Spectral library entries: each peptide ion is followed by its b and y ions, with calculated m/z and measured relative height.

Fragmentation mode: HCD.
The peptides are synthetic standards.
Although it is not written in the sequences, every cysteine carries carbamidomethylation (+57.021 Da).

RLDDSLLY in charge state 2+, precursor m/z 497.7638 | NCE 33
[182.081]=500 [y1]
[295.165]=110 [y2]
[385.219]=50 [b3]
[500.246]=200 [b4]
[587.278]=410 [b5]
[700.362]=1000 [b6]
[813.446]=430 [b7]

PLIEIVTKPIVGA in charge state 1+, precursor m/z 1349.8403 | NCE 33
[211.144]=350 [b2]
[246.145]=20 [y3]
[324.228]=290 [b3]
[453.271]=1000 [b4]
[456.282]=110 [y5]
[566.355]=610 [b5]
[584.377]=100 [y6]
[665.423]=260 [b6]
[685.424]=50 [y7]
[766.471]=100 [b7]
[894.566]=70 [b8]
[991.619]=40 [b9]
[1104.703]=50 [b10]
[1203.771]=30 [b11]

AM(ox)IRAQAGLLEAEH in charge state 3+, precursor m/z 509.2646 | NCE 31
[156.077]=1000 [y1]
[219.080]=140 [b2]
[244.636]=20 [b4²⁺]
[285.119]=190 [y2]
[299.645]=170 [y5²⁺]
[332.164]=20 [b3]
[344.184]=220 [b6²⁺]
[356.156]=330 [y3]
[379.703]=120 [b7²⁺]
[408.213]=160 [b8²⁺]
[464.755]=50 [b9²⁺]
[485.199]=580 [y4]
[488.265]=330 [b4]
[559.302]=50 [b5]
[597.815]=100 [y11²⁺]
[598.283]=690 [y5]
[654.357]=460 [y12²⁺]
[687.361]=180 [b6]
[711.367]=100 [y6]
[727.875]=70 [y13²⁺]
[758.398]=80 [b7]
[768.389]=150 [y7]
[815.419]=510 [b8]
[839.426]=70 [y8]
[928.503]=260 [b9]
[1041.587]=20 [b10]

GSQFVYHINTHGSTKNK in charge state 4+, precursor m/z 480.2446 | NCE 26
[145.061]=183 [b2]
[147.113]=24 [y1]
[261.156]=37 [y2]
[273.119]=24 [b3]
[317.680]=24 [y6²⁺]
[386.209]=37 [y7²⁺]
[412.886]=73 [y11³⁺]
[467.241]=329 [y12³⁺]
[493.754]=61 [y9²⁺]
[500.264]=293 [y13³⁺]
[549.286]=1000 [y14³⁺]
[550.296]=195 [y10²⁺]
[574.280]=24 [b10²⁺]
[577.330]=24 [y5]
[591.973]=171 [y15³⁺]
[618.826]=159 [y11²⁺]
[634.352]=110 [y6]
[700.357]=268 [y12²⁺]
[749.892]=98 [y13²⁺]
[771.411]=24 [y7]
[823.426]=24 [y14²⁺]

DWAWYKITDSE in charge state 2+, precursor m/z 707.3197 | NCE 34
[148.060]=255 [y1]
[235.092]=265 [y2]
[302.114]=1000 [b2]
[350.119]=10 [y3]
[373.151]=439 [b3]
[451.167]=41 [y4]
[559.230]=82 [b4]
[564.251]=51 [y5]
[692.346]=245 [y6]
[722.293]=41 [b5]
[855.409]=296 [y7]
[963.472]=51 [b7]
[1041.489]=173 [y8]
[1064.520]=20 [b8]
[1112.526]=143 [y9]
[1179.547]=20 [b9]

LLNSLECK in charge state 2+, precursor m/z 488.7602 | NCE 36
[147.113]=90 [y1]
[227.175]=230 [b2]
[307.143]=1000 [y2]
[341.218]=20 [b3]
[428.250]=20 [b4]
[436.186]=280 [y3]
[549.270]=180 [y4]
[636.302]=310 [y5]
[750.345]=660 [y6]
[863.429]=210 [y7]

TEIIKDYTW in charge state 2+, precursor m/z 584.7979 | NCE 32
[205.097]=370 [y1]
[231.098]=1000 [b2]
[306.145]=150 [y2]
[344.182]=270 [b3]
[457.266]=50 [b4]
[700.388]=80 [b6]
[712.330]=320 [y5]
[825.414]=260 [y6]
[863.451]=70 [b7]
[938.498]=260 [y7]
[964.499]=50 [b8]
[1067.541]=10 [y8]

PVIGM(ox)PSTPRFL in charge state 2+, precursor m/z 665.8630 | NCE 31
[197.128]=770 [b2]
[310.213]=160 [b3]
[367.234]=150 [b4]
[409.232]=60 [y7²⁺]
[435.271]=10 [y3]
[482.750]=50 [y8²⁺]
[514.269]=160 [b5]
[526.781]=20 [b10²⁺]
[532.324]=150 [y4]
[567.802]=40 [y10²⁺]
[600.316]=10 [b11²⁺]
[617.337]=20 [y11²⁺]
[633.372]=30 [y5]
[720.404]=40 [y6]
[817.457]=1000 [y7]
[964.492]=80 [y8]
[1021.514]=390 [y9]
[1134.598]=320 [y10]
[1233.666]=40 [y11]

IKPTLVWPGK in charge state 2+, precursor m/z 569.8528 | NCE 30
[147.113]=20 [y1]
[204.134]=20 [y2]
[242.186]=210 [b2]
[301.187]=210 [y3]
[449.263]=440 [y8²⁺]
[487.266]=150 [y4]
[513.311]=130 [y9²⁺]
[586.335]=50 [y5]
[699.419]=70 [y6]
[800.466]=70 [y7]
[897.519]=1000 [y8]

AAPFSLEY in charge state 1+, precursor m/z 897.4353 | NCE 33
[143.081]=30 [b2]
[182.081]=60 [y1]
[240.134]=420 [b3]
[311.124]=200 [y2]
[387.203]=130 [b4]
[424.208]=40 [y3]
[474.235]=280 [b5]
[511.240]=110 [y4]
[587.319]=220 [b6]
[658.308]=40 [y5]
[716.361]=160 [b7]
[755.361]=1000 [y6]
[826.398]=40 [y7]

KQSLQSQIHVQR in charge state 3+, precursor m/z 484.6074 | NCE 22
[175.119]=73 [y1]
[257.161]=49 [b2]
[270.156]=219 [y4²⁺]
[303.178]=122 [y2]
[326.698]=98 [y5²⁺]
[400.717]=49 [b7²⁺]
[402.246]=244 [y3]
[434.243]=98 [y7²⁺]
[457.259]=49 [b8²⁺]
[498.273]=73 [y8²⁺]
[525.788]=171 [b9²⁺]
[539.305]=439 [y4]
[554.815]=98 [y9²⁺]
[575.322]=49 [b10²⁺]
[585.336]=73 [b5]
[598.331]=927 [y10²⁺]
[639.352]=49 [b11²⁺]
[652.389]=195 [y5]
[662.360]=1000 [y11²⁺]
[672.367]=49 [b6]
[780.448]=49 [y6]
[800.426]=122 [b7]
[867.480]=73 [y7]
[913.510]=98 [b8]